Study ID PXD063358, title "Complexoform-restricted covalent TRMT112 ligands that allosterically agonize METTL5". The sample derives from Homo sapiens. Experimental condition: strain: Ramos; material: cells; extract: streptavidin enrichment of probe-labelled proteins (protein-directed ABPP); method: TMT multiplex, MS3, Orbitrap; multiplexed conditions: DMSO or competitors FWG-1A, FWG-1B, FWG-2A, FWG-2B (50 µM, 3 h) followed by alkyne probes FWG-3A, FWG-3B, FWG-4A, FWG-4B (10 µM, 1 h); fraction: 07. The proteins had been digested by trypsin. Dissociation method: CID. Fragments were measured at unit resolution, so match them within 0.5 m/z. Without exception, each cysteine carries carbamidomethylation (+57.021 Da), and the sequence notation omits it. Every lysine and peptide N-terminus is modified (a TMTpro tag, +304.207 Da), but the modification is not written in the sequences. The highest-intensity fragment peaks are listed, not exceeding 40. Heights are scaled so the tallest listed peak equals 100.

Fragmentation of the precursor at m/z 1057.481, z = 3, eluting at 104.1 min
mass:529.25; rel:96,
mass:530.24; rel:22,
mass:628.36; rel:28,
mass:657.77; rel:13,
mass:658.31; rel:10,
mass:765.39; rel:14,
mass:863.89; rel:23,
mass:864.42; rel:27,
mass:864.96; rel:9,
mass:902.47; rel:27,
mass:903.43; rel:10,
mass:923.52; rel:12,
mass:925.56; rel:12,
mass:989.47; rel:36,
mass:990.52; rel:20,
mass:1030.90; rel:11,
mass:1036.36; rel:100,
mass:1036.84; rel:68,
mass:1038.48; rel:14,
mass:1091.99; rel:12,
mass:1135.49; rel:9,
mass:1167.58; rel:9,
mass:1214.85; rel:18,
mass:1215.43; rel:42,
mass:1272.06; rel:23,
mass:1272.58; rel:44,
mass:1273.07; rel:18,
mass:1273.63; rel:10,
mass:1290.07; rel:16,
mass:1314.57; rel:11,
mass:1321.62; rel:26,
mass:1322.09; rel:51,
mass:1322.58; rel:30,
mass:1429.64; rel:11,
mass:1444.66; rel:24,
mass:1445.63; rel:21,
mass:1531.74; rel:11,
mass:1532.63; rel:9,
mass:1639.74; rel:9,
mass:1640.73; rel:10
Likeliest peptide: MM(+15.99)YGVSPWGDSPIDFEDSAHVPCPR
Confidence in the match: 65%
Close rivals: M(+15.99)MYGVSPWGDSPIDFEDSAHVPCPR (30%)
Observed mass: 3169.421 Da
Interpreted peaks (top candidate):
mass:529.25; rel:96; assignment:y4,
mass:530.24; rel:22; assignment:y4+i,
mass:628.36; rel:28; assignment:y5,
mass:657.77; rel:13; assignment:y11^2,
mass:658.31; rel:10; assignment:n/a,
mass:765.39; rel:14; assignment:y6,
mass:863.89; rel:23; assignment:y15^2,
mass:864.42; rel:27; assignment:n/a,
mass:864.96; rel:9; assignment:n/a,
mass:902.47; rel:27; assignment:b5,
mass:903.43; rel:10; assignment:b5+i,
mass:923.52; rel:12; assignment:y8,
mass:925.56; rel:12; assignment:n/a,
mass:989.47; rel:36; assignment:b6,
mass:990.52; rel:20; assignment:b6+i,
mass:1030.90; rel:11; assignment:n/a,
mass:1036.36; rel:100; assignment:n/a,
mass:1036.84; rel:68; assignment:n/a,
mass:1038.48; rel:14; assignment:y9,
mass:1091.99; rel:12; assignment:n/a,
mass:1135.49; rel:9; assignment:y20^2,
mass:1167.58; rel:9; assignment:y10,
mass:1214.85; rel:18; assignment:n/a,
mass:1215.43; rel:42; assignment:n/a,
mass:1272.06; rel:23; assignment:b20^2,
mass:1272.58; rel:44; assignment:b8,
mass:1273.07; rel:18; assignment:n/a,
mass:1273.63; rel:10; assignment:n/a,
mass:1290.07; rel:16; assignment:n/a,
mass:1314.57; rel:11; assignment:y11,
mass:1321.62; rel:26; assignment:n/a,
mass:1322.09; rel:51; assignment:b21^2,
mass:1322.58; rel:30; assignment:n/a,
mass:1429.64; rel:11; assignment:y12,
mass:1444.66; rel:24; assignment:b10,
mass:1445.63; rel:21; assignment:b10+i,
mass:1531.74; rel:11; assignment:b11,
mass:1532.63; rel:9; assignment:b11+i,
mass:1639.74; rel:9; assignment:y14,
mass:1640.73; rel:10; assignment:y14+i